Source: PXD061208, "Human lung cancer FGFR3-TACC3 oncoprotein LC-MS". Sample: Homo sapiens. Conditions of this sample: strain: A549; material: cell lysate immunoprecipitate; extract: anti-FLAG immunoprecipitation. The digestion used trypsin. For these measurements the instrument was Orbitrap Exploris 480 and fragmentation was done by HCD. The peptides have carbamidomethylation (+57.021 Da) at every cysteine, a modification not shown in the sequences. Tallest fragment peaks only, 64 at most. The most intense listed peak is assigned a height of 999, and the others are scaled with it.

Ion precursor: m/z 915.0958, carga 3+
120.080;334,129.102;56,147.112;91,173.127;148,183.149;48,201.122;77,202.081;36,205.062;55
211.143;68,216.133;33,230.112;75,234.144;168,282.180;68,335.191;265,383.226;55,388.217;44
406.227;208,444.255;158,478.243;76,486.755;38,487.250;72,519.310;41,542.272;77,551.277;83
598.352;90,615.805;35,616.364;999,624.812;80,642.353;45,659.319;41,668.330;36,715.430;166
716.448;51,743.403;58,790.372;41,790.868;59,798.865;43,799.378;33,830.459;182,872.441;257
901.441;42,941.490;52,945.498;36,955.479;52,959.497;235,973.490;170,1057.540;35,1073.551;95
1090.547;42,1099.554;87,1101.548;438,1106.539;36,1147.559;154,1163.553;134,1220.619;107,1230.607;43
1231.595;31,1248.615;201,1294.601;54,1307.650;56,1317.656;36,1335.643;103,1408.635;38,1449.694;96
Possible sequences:
1) SLSRPTTETQFSNM[Oxidation]GMEDVPLATSK (prob. 60%)
2) SLSRPTTETQFSNMGM[Oxidation]EDVPLATSK (prob. 40%)
Same sequence; the site is what is uncertain.
Source protein: Spermatogenesis-associated serine-rich protein 2 (SPATS2, Q86XZ4) | Organism: Homo sapiens
Assigned peaks (best match):
120.080 → imm(F)
129.102 → y1-H2O
147.112 → y1
173.127 → a2
183.149 → int PL-CO
201.122 → b2
202.081 → int SN
205.062 → int M[Oxidation]G
211.143 → int PL
216.133 → y2-H2O
230.112 → int TQ
234.144 → y2
282.180 → int PLA
335.191 → y3
383.226 → int PLAT
388.217 → y4-H2O
406.227 → y4
444.255 → b4
478.243 → b9-H2O²⁺
487.250 → b9²⁺
519.310 → y5
542.272 → b10-H2O²⁺
551.277 → b10²⁺
598.352 → y6-H2O
615.805 → b11-H2O²⁺
616.364 → y6
624.812 → b11²⁺
642.353 → b6
659.319 → b12-H2O²⁺
668.330 → b12²⁺
715.430 → y7
743.403 → b7
798.865 → b14²⁺
830.459 → y8
872.441 → b8
941.490 → y9-H2O
945.498 → a9
955.479 → b9-H2O
959.497 → y9
973.490 → b9
1073.551 → a10
1090.547 → y10
1101.548 → b10
1147.559 → y11
1220.619 → a11
1230.607 → b11-H2O
1231.595 → b11-NH3
1248.615 → b11
1294.601 → y12
1307.650 → a12
1335.643 → b12
1408.635 → y13
1449.694 → b13